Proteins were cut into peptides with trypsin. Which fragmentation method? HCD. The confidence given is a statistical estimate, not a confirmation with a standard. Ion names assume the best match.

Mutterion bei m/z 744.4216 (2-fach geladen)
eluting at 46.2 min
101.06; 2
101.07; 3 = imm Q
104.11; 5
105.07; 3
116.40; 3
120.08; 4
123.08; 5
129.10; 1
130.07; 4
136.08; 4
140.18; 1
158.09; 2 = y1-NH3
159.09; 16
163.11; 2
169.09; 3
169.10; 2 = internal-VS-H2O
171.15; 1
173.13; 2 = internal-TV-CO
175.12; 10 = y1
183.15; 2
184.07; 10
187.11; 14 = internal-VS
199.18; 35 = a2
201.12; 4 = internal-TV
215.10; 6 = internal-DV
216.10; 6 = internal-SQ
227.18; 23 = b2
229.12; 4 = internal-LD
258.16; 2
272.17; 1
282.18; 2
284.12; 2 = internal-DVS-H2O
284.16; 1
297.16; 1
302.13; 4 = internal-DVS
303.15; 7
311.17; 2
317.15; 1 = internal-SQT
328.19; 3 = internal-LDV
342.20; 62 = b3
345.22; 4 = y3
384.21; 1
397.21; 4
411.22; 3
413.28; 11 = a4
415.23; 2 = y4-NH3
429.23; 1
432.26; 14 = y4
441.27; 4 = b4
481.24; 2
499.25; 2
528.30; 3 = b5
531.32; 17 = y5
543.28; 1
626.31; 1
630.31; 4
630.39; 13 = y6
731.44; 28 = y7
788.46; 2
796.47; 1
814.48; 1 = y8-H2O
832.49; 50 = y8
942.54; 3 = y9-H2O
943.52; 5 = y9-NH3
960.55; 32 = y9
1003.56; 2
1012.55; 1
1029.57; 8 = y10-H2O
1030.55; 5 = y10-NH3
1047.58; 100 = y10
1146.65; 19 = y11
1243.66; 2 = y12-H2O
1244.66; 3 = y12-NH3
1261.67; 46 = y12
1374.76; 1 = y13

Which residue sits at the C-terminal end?
R (arginine).

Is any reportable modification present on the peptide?
Nope.

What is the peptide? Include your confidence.
LLDVSQTTVVSGIR (0.99)

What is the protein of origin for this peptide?
Apovitellenin-1 (P02659, Gallus gallus), residues 61 to 74; the same sequence is also encoded elsewhere (other genes: 1).